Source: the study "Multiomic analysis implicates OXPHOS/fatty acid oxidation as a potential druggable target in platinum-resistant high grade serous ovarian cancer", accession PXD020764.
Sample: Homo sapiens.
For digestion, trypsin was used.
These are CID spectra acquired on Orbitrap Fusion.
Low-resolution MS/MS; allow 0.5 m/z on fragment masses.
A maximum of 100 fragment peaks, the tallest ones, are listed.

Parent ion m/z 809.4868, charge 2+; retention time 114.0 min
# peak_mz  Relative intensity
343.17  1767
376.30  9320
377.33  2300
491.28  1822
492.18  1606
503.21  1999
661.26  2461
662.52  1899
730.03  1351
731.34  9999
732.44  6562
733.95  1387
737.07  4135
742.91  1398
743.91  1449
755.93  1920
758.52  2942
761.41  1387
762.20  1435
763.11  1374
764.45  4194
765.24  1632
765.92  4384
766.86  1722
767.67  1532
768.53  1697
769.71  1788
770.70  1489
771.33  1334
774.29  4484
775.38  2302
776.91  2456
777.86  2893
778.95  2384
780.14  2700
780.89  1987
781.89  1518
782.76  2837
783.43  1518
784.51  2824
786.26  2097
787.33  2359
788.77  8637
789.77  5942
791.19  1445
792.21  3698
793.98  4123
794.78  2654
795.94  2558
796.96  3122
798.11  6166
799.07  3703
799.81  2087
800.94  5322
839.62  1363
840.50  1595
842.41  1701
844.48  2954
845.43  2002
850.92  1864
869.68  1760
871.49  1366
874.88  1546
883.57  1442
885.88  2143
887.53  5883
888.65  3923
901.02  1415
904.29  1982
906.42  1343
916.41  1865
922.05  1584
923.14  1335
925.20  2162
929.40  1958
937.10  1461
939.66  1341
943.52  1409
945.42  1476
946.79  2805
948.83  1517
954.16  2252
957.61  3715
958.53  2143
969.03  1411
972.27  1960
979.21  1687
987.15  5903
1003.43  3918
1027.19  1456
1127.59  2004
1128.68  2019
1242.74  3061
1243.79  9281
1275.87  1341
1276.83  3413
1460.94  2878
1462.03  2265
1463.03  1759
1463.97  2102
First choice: [TMT6plex]-IC[Carbamidomethyl]LDILK[Acetyl]DK[TMT6plex]
Estimated confidence: 99%
Modified residues: a TMT 6/10/11-plex tag on the N-terminus, carbamidomethylation on C2, acetylation on K7 and a TMT 6/10/11-plex tag on K9 | Molecular formula: C67[13C]8H130N14[15N]2O20S | Mass error: +0.8 ppm | Backbone bonds with an ion: 7 of 8 | Neutral mass: 1616.959 Da | Order taken from the database: L3-D4
Ions assigned:
343.17 b1
376.30 y1
377.33 y1 M+1
491.28 y2
503.21 b2
731.34 b4
774.29 y4
775.38 y4 M+1
800.94 parent-H2O++
844.48 b5
845.43 b5 M+1
887.53 y5
888.65 y5 M+1
957.61 b6
958.53 b6 M+1
1127.59 b7
1242.74 b8
1275.87 y8